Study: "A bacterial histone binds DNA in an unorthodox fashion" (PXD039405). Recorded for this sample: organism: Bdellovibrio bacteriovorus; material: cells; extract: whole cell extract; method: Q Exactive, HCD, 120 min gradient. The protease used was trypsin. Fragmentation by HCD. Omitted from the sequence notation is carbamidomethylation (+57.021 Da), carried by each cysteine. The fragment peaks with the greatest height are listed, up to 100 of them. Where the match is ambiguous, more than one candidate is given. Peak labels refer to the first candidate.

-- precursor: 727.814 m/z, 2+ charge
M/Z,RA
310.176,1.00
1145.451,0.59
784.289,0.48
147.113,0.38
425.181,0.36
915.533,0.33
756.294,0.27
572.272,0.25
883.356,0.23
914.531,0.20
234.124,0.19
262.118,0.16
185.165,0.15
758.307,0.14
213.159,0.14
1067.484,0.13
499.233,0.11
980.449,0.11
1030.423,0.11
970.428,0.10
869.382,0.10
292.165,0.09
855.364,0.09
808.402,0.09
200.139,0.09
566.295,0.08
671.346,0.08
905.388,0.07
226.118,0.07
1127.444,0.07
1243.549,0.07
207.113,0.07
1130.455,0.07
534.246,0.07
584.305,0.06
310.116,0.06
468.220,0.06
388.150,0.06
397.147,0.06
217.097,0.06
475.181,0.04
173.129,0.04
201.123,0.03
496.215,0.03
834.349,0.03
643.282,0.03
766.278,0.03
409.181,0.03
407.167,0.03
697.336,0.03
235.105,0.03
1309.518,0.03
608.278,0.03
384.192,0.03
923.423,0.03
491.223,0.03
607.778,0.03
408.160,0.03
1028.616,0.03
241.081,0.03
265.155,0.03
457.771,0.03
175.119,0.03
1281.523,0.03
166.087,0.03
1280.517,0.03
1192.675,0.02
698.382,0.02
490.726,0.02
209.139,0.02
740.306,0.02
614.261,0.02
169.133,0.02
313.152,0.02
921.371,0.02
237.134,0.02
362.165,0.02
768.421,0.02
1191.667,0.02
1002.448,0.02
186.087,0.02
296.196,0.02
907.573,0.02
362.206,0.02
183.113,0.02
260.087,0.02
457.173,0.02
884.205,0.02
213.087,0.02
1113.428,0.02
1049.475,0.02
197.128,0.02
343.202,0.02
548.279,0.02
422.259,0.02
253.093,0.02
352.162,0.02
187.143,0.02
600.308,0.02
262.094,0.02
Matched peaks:
  147.113 y1
  310.176 y2
  572.272 y4
  671.346 y5
  808.402 y6
  923.423 y7
  980.449 y8
  490.726 y8^2
  1067.484 y9
  534.246 y9^2
  607.778 y10^2
  241.081 b2
  388.150 b3
  475.181 b4
  784.289 b7
  883.356 b8
  1030.423 b9
  1145.451 b10
  292.165 y2-H2O
  1049.475 y9-H2O
  457.173 b4-H2O
  766.278 b7-H2O
  1127.444 b10-H2O
  213.087 a2
  756.294 a7
  855.364 a8
  207.113 int(FS-CO)
  209.139 int(HV-CO)
  217.097 int(FS-H2O)
  235.105 int(FS)
  237.134 int(HV)
  253.093 int(DH)
  260.087 int(SGD)
  310.116 int(GDH)
  352.162 int(DHV)
  397.147 int(SGDH)
  409.181 int(GDHV)
  499.233 int(DHVF)
  491.223 y8^2 isotope
  608.278 y10^2 isotope
Best candidate: [Gln->pyro-Glu]-QEFSGDHVFDYK
How sure: 99%
PTMs: cyclisation to pyroglutamate on the N-terminus; Molecular formula: C67H87N15O22; Matched intensity: 59%; Cleavages seen: 10 of 11; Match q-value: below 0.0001; From protein: Small ribosomal subunit protein bS18 (rpsR, Q6MPB8); Organism: Bdellovibrio bacteriovorus; Measured neutral mass: 1453.613 Da; Order not fixed by the main ion series: Q1-E2
Looks chimeric with: VLLCTGDMGFGSAK, 2+, precursor 728.35. Ions: b2 213.159, y4 362.206, y6 566.295, y7 697.336, y9 869.382, y10 970.428, y11 1130.455, y12 1243.549